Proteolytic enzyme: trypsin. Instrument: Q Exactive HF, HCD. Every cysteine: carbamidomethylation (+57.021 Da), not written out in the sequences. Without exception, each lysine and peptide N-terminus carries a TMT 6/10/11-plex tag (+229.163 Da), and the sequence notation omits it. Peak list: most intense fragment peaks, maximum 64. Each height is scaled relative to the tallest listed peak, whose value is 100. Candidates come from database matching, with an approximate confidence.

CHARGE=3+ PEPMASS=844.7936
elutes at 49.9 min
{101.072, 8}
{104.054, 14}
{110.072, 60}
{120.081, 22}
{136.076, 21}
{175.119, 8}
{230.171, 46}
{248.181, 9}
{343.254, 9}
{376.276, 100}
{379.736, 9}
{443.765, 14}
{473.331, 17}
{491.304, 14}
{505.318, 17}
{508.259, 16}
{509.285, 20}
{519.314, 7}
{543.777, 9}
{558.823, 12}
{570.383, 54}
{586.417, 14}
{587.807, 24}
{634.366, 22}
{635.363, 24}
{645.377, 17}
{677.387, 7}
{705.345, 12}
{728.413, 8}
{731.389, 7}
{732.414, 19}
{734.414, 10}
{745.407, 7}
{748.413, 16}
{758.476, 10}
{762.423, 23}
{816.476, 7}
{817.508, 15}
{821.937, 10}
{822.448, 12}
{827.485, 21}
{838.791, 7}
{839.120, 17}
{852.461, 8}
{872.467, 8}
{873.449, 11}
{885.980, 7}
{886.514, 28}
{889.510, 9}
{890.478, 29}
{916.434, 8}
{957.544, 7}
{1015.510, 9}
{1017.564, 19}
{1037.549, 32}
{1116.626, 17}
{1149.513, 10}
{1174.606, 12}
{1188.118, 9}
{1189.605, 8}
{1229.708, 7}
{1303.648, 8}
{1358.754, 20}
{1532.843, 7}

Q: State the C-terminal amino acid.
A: Lysine, K.

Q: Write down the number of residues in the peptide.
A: The peptide is 17 residues long.

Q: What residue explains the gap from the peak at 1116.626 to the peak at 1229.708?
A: The gap comes to 113.082. The residue that fits is leucine or isoleucine (L/I), residue mass 113.084.

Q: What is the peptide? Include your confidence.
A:
1. SLTNLQMVLEHFQQEEK 0.98

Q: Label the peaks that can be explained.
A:
376.276 y1
110.072 H immonium
230.171 intact tag
1037.549 y6
890.478 y5
886.514 b6
587.807 y7++
762.423 y4
634.366 y3
120.081 F immonium
1358.754 b10
1017.564 b7
505.318 y2
1116.626 b8
839.120 precursor-NH3+++
645.377 b4
748.413 b11++
104.054 M immonium
1174.606 y7
873.449 y5-NH3
821.937 b12++
101.072 Q immonium
1303.648 y8
872.467 y5-H2O
838.791 precursor-H2O+++
885.980 b13++
1229.708 b9

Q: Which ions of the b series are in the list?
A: b4, b6, b7, b8, b9, b10, b11, b12 and b13.

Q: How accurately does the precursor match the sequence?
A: The m/z should be 844.7893 in theory, so the error is +5.1 ppm.